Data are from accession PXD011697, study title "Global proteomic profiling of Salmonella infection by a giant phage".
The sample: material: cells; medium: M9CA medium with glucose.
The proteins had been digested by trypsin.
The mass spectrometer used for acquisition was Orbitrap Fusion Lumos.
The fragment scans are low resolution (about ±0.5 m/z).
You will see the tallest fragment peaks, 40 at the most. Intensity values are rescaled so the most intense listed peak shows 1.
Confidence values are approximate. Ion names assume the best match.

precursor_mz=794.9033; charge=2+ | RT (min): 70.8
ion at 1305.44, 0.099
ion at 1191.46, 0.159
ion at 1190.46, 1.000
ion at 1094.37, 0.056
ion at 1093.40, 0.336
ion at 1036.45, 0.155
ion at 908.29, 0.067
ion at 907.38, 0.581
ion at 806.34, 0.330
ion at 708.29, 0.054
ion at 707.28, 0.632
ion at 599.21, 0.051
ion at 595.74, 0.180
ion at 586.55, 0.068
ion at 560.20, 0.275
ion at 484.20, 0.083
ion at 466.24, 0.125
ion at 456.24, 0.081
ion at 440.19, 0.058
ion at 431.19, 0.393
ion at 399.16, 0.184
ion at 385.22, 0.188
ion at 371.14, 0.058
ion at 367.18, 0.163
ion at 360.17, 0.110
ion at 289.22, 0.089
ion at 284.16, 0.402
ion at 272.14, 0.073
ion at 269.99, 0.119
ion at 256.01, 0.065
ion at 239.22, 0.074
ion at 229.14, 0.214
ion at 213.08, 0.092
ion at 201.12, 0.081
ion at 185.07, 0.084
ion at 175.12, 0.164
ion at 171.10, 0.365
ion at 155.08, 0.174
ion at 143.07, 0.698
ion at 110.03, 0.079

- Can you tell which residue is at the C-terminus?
  Arginine, i.e. R.

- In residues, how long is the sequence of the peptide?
  Its length is 15 residues.

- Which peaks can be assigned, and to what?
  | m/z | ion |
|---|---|
| 175.12 | y1 |
| 289.22 | y2 |
| 360.17 | y3 |
| 431.19 | y4 |
| 560.20 | y5 |
| 707.28 | y6 |
| 806.34 | y7 |
| 907.38 | y8 |
| 1036.45 | y9 |
| 1093.40 | y10 |
| 1190.46 | y11 |
| 595.74 | y11++ |
| 1305.44 | y12 |
| 171.10 | b2 |
| 284.16 | b3 |
| 399.16 | b4 |
| 272.14 | y2-NH3 |
| 143.07 | a2 |
| 256.01 | a3 |
| 371.14 | a4 |
| 708.29 | y6 isotope |
| 908.29 | y8 isotope |
| 1094.37 | y10 isotope |
| 1191.46 | y11 isotope |

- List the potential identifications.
  GLIDPGETVFEAANR (secure, 99%)

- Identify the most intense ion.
  What appears at m/z 1190.46 is y11, namely the last 11 residues (PGETVFEAANR), charge 1+.

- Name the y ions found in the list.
  y1, y2, y3, y4, y5, y6, y7, y8, y9, y10, y11 and y12.

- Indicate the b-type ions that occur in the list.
  b2, b3 and b4.